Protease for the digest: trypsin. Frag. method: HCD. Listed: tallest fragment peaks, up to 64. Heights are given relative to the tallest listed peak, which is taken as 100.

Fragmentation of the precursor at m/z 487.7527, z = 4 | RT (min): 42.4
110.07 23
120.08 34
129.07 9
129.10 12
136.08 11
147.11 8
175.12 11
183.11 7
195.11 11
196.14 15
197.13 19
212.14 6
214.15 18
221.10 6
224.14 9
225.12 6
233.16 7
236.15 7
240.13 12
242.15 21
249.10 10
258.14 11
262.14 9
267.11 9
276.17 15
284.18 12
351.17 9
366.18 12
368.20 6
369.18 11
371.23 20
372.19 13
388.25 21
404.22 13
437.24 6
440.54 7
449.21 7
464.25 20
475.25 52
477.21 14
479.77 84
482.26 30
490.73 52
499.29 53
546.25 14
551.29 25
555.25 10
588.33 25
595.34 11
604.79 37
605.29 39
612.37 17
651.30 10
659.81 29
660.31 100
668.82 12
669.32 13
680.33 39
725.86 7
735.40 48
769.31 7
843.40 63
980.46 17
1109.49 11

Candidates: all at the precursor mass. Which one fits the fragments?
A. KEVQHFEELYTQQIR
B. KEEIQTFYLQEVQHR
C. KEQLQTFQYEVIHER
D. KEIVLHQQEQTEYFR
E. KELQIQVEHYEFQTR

E; KELQIQVEHYEFQTR.

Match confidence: almost certain, 99%
Fragment assignments: 175.12 is y1, 276.17 is y2, 404.22 is y3, 551.29 is y4, 680.33 is y5, 843.40 is y6, 980.46 is y7, 490.73 is y7^2, 1109.49 is y8, 555.25 is y8^2, 604.79 is y9^2, 668.82 is y10^2, 258.14 is b2, 371.23 is b3, 499.29 is b4, 612.37 is b5, 546.25 is y8-H2O^2, 659.81 is y10-H2O^2, 660.31 is y10-NH3^2, 240.13 is b2-H2O, 482.26 is b4-NH3, 595.34 is b5-NH3, 214.15 is int. LQ-CO, 242.15 is int. LQ, 249.10 is int. EH-H2O, 267.11 is int. EH, 366.18 is int. VEH, 110.07 is immonium H, 120.08 is immonium F, 136.08 is immonium Y, 605.29 is y9^2 iso1, 669.32 is y10^2 iso1